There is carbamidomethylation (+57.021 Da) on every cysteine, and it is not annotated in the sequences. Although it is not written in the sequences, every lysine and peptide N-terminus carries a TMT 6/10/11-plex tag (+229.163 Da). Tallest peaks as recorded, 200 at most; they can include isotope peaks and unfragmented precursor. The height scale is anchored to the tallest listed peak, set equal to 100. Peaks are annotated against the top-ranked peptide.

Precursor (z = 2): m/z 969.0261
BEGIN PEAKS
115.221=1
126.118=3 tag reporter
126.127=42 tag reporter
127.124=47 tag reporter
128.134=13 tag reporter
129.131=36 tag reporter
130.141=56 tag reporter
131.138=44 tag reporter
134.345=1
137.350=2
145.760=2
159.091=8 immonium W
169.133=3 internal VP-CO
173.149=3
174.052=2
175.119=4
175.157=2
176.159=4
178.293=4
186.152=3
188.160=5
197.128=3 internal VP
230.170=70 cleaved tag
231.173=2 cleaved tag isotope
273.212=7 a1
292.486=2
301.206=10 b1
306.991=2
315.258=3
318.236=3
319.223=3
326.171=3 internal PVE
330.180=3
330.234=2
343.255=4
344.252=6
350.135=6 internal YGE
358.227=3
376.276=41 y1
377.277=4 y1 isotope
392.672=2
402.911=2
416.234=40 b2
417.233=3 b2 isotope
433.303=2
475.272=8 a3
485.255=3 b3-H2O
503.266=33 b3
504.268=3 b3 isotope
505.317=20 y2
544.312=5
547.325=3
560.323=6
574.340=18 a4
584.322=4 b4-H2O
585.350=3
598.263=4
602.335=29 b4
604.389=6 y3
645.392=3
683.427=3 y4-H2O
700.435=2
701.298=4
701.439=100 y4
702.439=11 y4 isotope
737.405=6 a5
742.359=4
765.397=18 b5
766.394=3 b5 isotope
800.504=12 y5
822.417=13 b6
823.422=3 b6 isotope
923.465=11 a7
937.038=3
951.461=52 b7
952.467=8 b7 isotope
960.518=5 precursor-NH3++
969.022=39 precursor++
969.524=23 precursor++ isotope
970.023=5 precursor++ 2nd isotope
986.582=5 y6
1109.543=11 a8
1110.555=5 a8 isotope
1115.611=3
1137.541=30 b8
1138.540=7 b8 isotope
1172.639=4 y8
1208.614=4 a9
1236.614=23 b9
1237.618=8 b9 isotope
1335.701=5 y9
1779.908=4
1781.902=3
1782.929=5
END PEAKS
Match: ADSVYGEWVPVEK
Confidence: near certain
Modifications: only the fixed ones
Molecular formula: C84[13C]8H139N17[15N]2O26
Monoisotopic mass: 1936.0348 Da
Precursor error: +1.5 ppm
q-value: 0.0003
Specificity: one end was not made by the enzyme
Order not fixed by the main ion series: none

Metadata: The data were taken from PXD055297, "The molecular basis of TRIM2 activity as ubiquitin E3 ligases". Organisms in this study: Homo sapiens and Mus musculus. The sample: method: TMT isobaric labelling, high pH reversed-phase fractionation, nanoLC-MS/MS DDA; fraction: fraction 11. Proteins were cut into peptides with trypsin. The spectra were recorded with HCD fragmentation.